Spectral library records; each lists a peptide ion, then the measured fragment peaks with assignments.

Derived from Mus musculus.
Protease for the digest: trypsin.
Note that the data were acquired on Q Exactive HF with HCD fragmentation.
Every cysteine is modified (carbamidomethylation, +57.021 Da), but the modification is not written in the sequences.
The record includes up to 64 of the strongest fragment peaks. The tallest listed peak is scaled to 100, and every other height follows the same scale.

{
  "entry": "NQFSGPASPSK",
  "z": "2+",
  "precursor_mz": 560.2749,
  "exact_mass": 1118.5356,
  "msms": [[101.072, 38, "imm Q"], [102.056, 14], [110.072, 37], [115.051, 12], [116.071, 12], [120.081, 27, "imm F"], [129.066, 15], [129.103, 76, "y1-H2O+"], [130.087, 33, "y1-NH3+"], [132.077, 70], [136.076, 100], [143.082, 16], [143.118, 12], [145.098, 13], [147.113, 57, "y1+"], [158.093, 13], [161.092, 22], [171.077, 17], [173.093, 15], [173.129, 31], [175.119, 47], [183.077, 17], [189.087, 21], [199.072, 12], [200.103, 23], [201.124, 26], [209.056, 16], [216.098, 23], [226.083, 53, "b2-NH3+"], [234.145, 12, "y2+"], [242.151, 12], [243.109, 84, "b2+"], [249.160, 22], [290.146, 51], [310.176, 15], [318.145, 20], [331.198, 69, "y3+"], [332.195, 14], [336.170, 13], [344.109, 14], [344.157, 25], [390.178, 20, "b3+"], [405.173, 14], [418.230, 25, "y4+"], [447.221, 16], [494.250, 13, "y10-H2O++"], [534.274, 12], [546.300, 11], [586.321, 26, "y6+"], [604.313, 15], [643.342, 44, "y7+"], [647.349, 14], [662.312, 54], [671.330, 31], [730.371, 63, "y8+"], [775.396, 24], [784.414, 13], [804.386, 17], [831.472, 13], [859.428, 11, "y9-H2O+"], [877.442, 79, "y9+"], [917.465, 11], [918.475, 13], [932.523, 17]]
}
Chance of being right: 99%

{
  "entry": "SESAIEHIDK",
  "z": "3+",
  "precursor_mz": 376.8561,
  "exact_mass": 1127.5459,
  "msms": [[102.055, 20, "imm E"], [110.072, 49, "imm H"], [120.081, 54], [126.055, 38], [129.103, 58, "y1-H2O+"], [130.086, 29, "y1-NH3+"], [131.082, 60], [136.076, 45], [144.066, 9], [147.113, 45, "y1+"], [154.050, 38], [157.134, 14], [158.093, 6], [159.077, 28], [169.097, 6], [171.077, 36], [173.093, 6], [175.119, 39], [185.129, 5], [189.087, 100, "a2+"], [199.072, 9, "b2-H2O+"], [199.108, 6], [201.124, 5], [215.140, 8], [217.082, 39, "b2+"], [223.156, 9], [227.103, 9], [235.648, 11], [243.134, 6], [249.098, 9], [251.151, 15], [262.140, 18, "y2+"], [267.109, 16], [286.151, 5], [287.150, 13], [288.203, 13], [304.159, 8], [304.179, 8], [338.182, 7], [362.182, 6, "internal IEH-H2O"], [366.176, 7, "internal HID"], [375.224, 16, "y3+"], [380.193, 27, "internal IEH"], [401.210, 6], [401.231, 8], [405.209, 8], [413.228, 11, "y7++"], [434.735, 8], [442.277, 15], [456.743, 10, "y8++"], [476.273, 5], [495.220, 8, "internal EHID"], [506.258, 16], [512.286, 25, "y4+"], [513.280, 9], [538.262, 6], [575.352, 7], [608.307, 7], [623.315, 14, "y5-H2O+"], [627.324, 5], [641.326, 39, "y5+"], [642.320, 10], [754.410, 36, "y6+"], [825.446, 6, "y7+"]]
}
Chance of being right: 99%

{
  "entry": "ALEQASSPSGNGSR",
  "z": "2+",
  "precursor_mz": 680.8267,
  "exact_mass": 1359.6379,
  "msms": [[101.071, 7, "imm Q"], [102.055, 7, "imm E"], [110.072, 7], [129.066, 8], [129.102, 9], [143.082, 6], [147.077, 7], [147.113, 5], [157.134, 45, "a2+"], [161.092, 11], [171.077, 8], [175.119, 10, "y1+"], [185.129, 40, "b2+"], [189.087, 17], [200.103, 7, "internal QA"], [215.139, 5, "internal LE-CO"], [239.095, 5], [240.098, 27, "internal EQ-H2O"], [243.134, 7, "internal LE"], [258.109, 29, "internal EQ"], [262.151, 6, "y2+"], [284.161, 4], [303.592, 4], [311.135, 17, "internal EQA-H2O"], [314.172, 12, "b3+"], [319.173, 5, "y3+"], [329.146, 6, "internal EQA"], [331.197, 8], [337.664, 7, "y7++"], [341.145, 9], [359.156, 10, "internal SSPS"], [371.192, 9, "internal LEQ"], [381.180, 5, "y8++"], [442.231, 10, "b4+"], [454.231, 5], [468.245, 5], [473.246, 4], [490.239, 6, "y5+"], [495.256, 4, "b5-H2O+"], [513.267, 12, "b5+"], [515.241, 11, "y11-H2O++"], [577.268, 6, "y6+"], [578.264, 6], [652.274, 5], [653.277, 6], [674.322, 100, "y7+"], [761.354, 46, "y8+"], [781.315, 4], [782.318, 7], [804.349, 13], [812.363, 5], [830.376, 4, "y9-H2O+"], [848.386, 90, "y9+"], [868.347, 11], [869.349, 27], [918.433, 5], [919.424, 71, "y10+"], [982.432, 6], [983.431, 7], [1030.459, 9, "y11-NH3+"], [1047.485, 21, "y11+"], [1158.510, 4, "y12-H2O+"], [1171.516, 4], [1176.528, 12, "y12+"]]
}
Chance of being right: 99%

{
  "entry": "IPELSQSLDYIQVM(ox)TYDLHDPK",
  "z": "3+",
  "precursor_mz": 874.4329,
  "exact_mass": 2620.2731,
  "msms": [[101.071, 13, "imm Q"], [110.072, 6, "imm H"], [120.081, 10], [129.102, 13, "y1-H2O+"], [130.086, 4, "y1-NH3+"], [136.076, 47, "imm Y"], [147.113, 13, "y1+"], [175.119, 6], [183.149, 8, "a2+"], [199.108, 6, "internal PE-CO"], [200.139, 4, "internal QV-CO"], [201.123, 4, "internal LS"], [211.144, 10, "b2+"], [226.155, 11, "y2-H2O+"], [227.103, 17, "internal PE"], [228.134, 7, "internal QV"], [242.150, 8, "internal IQ"], [244.165, 100, "y2+"], [253.093, 7, "internal HD"], [340.187, 26, "b3+"], [359.193, 6, "y3+"], [366.177, 5, "internal DLH"], [409.207, 4], [425.277, 4, "a4+"], [453.271, 6, "b4+"], [481.204, 6, "internal DLHD"], [492.184, 4], [496.251, 8, "y4+"], [555.277, 6, "internal PELSQ"], [573.787, 5], [609.335, 9, "y5+"], [617.793, 4, "y10++"], [644.269, 6], [668.361, 6, "b6+"], [724.363, 7, "y6+"], [737.381, 6, "b7-H2O+"], [745.314, 9], [755.397, 7, "b7+"], [781.971, 8], [807.389, 4], [828.351, 7], [837.071, 4], [870.418, 10], [887.426, 10, "y7+"], [892.349, 12], [927.418, 5], [983.504, 35, "b9+"], [988.473, 16, "y8+"], [991.417, 10], [1033.484, 8], [1071.509, 10, "y9-CH4SO+"], [1102.445, 6], [1110.557, 6], [1118.589, 4], [1119.469, 6], [1128.556, 5, "b10-H2O+"], [1135.508, 16, "y9+"], [1146.568, 24, "b10+"], [1170.578, 8, "y10-CH4SO+"], [1234.574, 12, "y10+"], [1257.629, 4], [1259.654, 8, "b11+"], [1345.610, 4, "y11-NH3+"], [1362.635, 7, "y11+"]]
}
Chance of being right: 95%

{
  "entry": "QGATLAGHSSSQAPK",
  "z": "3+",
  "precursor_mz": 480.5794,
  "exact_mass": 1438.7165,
  "msms": [[101.071, 29, "a1+"], [102.056, 11], [110.072, 94, "imm H"], [129.066, 10], [129.102, 76, "y1-H2O+"], [130.086, 38, "y1-NH3+"], [145.097, 67], [147.113, 53, "y1+"], [155.082, 8], [157.109, 11], [173.092, 21], [175.119, 27], [187.144, 9], [197.129, 22], [226.155, 8, "y2-H2O+"], [244.166, 37, "y2+"], [266.125, 8, "internal AGH"], [272.172, 10], [286.160, 13], [305.182, 41], [321.677, 22], [322.154, 9], [323.135, 18], [330.683, 22], [334.666, 8], [341.146, 14, "b4-NH3+"], [343.210, 9], [421.211, 18, "y8++"], [449.723, 18, "y9++"], [456.220, 16], [468.256, 10], [468.570, 9], [472.252, 14], [474.260, 18], [474.578, 18, "precursor-H2O+++"], [476.237, 9, "y10-H2O++"], [485.241, 38, "y10++"], [513.278, 8], [530.304, 15], [541.783, 19, "y11++"], [545.258, 8], [559.292, 11], [567.805, 100], [581.307, 11, "b7-H2O+"], [590.279, 8, "b13-NH3++"], [596.315, 25], [600.311, 15], [600.758, 10], [601.260, 17], [617.325, 13, "y6+"], [624.830, 15], [632.841, 33], [633.259, 13], [636.780, 10], [637.835, 15], [641.841, 19], [645.331, 13], [646.839, 27], [655.848, 12], [656.339, 11, "y14++"], [671.349, 8], [704.358, 35, "y7+"], [709.338, 8], [774.370, 12]]
}
Chance of being right: 99%